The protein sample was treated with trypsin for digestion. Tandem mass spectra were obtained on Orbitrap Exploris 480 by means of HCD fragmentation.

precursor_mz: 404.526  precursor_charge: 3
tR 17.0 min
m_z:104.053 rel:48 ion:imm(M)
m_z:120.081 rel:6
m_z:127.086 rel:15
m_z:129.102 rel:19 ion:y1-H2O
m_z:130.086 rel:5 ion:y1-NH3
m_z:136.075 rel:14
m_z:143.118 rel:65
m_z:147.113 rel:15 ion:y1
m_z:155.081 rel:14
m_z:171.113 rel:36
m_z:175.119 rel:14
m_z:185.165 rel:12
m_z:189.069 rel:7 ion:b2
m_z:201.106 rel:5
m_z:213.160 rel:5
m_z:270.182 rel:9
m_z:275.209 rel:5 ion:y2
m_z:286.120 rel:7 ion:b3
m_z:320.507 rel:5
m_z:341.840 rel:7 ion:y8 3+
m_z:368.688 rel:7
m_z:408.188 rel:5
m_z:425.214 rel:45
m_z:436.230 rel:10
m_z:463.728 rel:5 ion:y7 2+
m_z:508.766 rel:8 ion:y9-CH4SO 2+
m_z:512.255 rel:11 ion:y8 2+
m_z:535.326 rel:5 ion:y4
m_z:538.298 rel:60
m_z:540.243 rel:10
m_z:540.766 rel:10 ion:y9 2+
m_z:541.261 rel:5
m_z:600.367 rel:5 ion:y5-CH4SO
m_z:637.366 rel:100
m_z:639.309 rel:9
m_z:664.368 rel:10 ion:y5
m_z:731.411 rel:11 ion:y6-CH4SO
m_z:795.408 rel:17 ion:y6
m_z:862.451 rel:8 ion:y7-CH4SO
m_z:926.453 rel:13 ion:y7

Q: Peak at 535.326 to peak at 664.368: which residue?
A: Between the peaks lies a gap of 129.042, matching glutamate (E), for which the residue mass is 129.043.

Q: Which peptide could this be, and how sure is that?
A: MGPMMEM(ox)IKK
Confidence in the match: firm